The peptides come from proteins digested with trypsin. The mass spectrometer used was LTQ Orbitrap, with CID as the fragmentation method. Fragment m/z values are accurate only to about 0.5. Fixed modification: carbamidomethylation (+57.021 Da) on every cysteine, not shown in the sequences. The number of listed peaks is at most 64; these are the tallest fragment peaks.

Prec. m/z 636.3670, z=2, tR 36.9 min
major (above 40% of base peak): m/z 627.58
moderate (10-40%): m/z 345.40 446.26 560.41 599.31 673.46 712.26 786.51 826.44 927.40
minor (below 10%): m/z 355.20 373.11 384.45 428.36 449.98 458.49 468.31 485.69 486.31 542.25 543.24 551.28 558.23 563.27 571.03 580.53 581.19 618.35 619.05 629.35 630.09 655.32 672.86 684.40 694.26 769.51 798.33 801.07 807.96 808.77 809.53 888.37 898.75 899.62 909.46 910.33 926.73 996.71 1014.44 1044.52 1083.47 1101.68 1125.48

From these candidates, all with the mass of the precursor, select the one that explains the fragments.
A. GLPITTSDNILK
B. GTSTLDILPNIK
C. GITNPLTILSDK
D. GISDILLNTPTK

Pick D, GISDILLNTPTK.

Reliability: 99%
Ion assignments:
| m/z | ion |
|---|---|
| 345.40 | y3 |
| 373.11 | b4 |
| 446.26 | y4 |
| 468.31 | b5-H2O |
| 486.31 | b5 |
| 551.28 | y10++ |
| 560.41 | y5 |
| 581.19 | b6-H2O |
| 599.31 | b6 |
| 627.58 | prec-H2O++ |
| 673.46 | y6 |
| 712.26 | b7 |
| 786.51 | y7 |
| 809.53 | b8-NH3 |
| 826.44 | b8 |
| 899.62 | y8 |
| 909.46 | b9-H2O |
| 927.40 | b9 |
| 1101.68 | y10 |
| 1125.48 | b11 |